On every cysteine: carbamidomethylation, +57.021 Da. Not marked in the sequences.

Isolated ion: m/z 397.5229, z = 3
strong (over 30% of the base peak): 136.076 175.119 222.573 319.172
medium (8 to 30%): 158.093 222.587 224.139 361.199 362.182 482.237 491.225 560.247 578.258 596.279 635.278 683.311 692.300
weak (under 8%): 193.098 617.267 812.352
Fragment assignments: immonium Y 136.076, y1-NH3 158.093, y1 175.119, b2-H2O 224.139, y3 319.172, b3-H2O 361.199, b3-NH3 362.182, y4 482.237, b4-NH3 491.225, b5-NH3 578.258, y6 596.279, b6-NH3 635.278, y7 683.311, b7-NH3 692.300, y8 812.352
ID: QIHESGGYGSR 99%
Mods: none | Calculated mass: 1189.5476 Da | Mass error: -0.6 ppm | Explained intensity: 76% | Bond coverage: 6 of 10 | Organism: Cajanus cajan | Measured neutral mass: 1189.547 Da

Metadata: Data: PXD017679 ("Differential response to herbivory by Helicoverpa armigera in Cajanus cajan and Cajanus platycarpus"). Species sampled: Cajanus cajan. The digestion used trypsin. Mass spectrometer: Q Exactive HF.